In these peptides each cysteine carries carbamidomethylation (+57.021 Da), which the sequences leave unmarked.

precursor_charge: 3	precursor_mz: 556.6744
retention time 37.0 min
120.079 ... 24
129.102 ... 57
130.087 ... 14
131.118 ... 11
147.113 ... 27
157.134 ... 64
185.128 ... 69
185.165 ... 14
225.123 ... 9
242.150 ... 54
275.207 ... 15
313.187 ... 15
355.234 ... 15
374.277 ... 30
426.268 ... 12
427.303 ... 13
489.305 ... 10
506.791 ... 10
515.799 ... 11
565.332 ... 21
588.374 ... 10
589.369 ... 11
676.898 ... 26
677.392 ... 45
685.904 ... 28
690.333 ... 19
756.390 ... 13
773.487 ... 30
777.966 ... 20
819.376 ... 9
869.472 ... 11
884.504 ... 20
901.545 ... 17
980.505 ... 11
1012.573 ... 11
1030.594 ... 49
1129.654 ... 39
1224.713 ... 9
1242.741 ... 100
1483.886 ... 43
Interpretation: LAIQLVEQGKVDVKK (very strong)
Theoretical neutral mass: 1666.9982 Da
Error: +1.9 ppm
Intensity explained: 83%
Bond coverage: 13 of 14
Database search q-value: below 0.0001
Organism: Sordaria macrospora
Neutral mass: 1667.001 Da
Residues the ladder does not order: G9-K10
Identified fragments: 129.102 is y1-H2O, 130.087 is y1-NH3, 147.113 is y1, 157.134 is a2, 185.128 is b2, 242.150 is internal IQ, 275.207 is y2, 313.187 is internal AIQ, 355.234 is internal IQL, 374.277 is y3, 426.268 is b4, 489.305 is y4, 506.791 is y9-H2O++, 515.799 is y9++, 565.332 is y10++, 588.374 is y5, 676.898 is y12-H2O++, 677.392 is y12-NH3++, 685.904 is y12++, 773.487 is y7, 777.966 is y14++, 901.545 is y8, 1012.573 is y9-H2O, 1030.594 is y9, 1129.654 is y10, 1242.741 is y11, 1483.886 is y13

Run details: The sample was taken from Sordaria macrospora. Experimental condition: strain: R19027 (wild type); genotype: wild type; genome: PRJNA391581; material: mycelium; time: 7 days; medium: BMM liquid medium; method: trypsin digestion, pH 8. Enzyme: trypsin.